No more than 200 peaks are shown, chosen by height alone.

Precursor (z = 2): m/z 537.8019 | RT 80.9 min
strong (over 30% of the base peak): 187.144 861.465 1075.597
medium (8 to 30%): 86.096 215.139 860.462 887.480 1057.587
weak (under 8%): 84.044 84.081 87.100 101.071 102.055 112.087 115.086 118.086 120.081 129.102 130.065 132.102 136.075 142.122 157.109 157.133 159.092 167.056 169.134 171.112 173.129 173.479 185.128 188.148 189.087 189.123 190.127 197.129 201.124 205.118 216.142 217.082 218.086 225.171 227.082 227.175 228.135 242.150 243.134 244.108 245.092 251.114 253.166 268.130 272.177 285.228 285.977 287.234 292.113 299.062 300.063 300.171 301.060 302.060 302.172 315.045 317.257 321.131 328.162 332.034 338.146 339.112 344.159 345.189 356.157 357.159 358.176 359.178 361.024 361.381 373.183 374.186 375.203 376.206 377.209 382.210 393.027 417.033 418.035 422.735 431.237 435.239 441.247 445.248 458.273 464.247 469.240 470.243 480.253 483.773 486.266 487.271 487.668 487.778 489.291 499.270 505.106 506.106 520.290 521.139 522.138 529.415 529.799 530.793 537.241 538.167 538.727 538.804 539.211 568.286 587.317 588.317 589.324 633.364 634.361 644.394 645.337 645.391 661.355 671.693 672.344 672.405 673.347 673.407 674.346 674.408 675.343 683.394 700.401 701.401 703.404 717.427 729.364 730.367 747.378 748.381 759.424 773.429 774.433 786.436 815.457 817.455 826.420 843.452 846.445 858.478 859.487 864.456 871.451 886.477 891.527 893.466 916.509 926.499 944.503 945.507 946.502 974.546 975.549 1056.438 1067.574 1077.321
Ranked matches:
#1 TLSERLWGL (99%)
Mods: none | Elemental formula: C49H79N13O14 | Matched intensity: 25% | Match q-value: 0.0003
Matched peaks: E-H2O immonium = 84.04; L/I immonium = 86.10; L/I immonium M+1 = 87.10; E immonium = 102.06; R-NH3 immonium = 112.09; y1 = 132.10; W immonium = 159.09; y2-H2O = 171.11; a2 = 187.14; a2 M+1 = 188.15; y2 = 189.12; y2 M+1 = 190.13; b2-H2O = 197.13; b2 = 215.14; b2 M+1 = 216.14; b3 = 302.17; internal SER = 373.18; internal SER M+1 = 374.19; y3 = 375.20; y3 M+1 = 376.21; y3 M+2 = 377.21; internal LSER = 486.27; internal LSER M+1 = 487.27; b5 = 587.32; y5 = 644.39; a6 = 672.41; b6 = 700.40; y6 = 773.43; a7 = 858.48; y7 = 860.46; b7 = 886.48

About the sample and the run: Organism of origin: Homo sapiens. The sample: run type: fraction series; strain: SK-N-MC expressing HLA-A*02:01; material: cells; health: Ewing sarcoma; treatment: untreated; extract: HLA class I peptides (bb7.2 immunoprecipitation); fraction: 3. A protease was not used on the sample before the peptides were measured. MS/MS acquired on Orbitrap Fusion.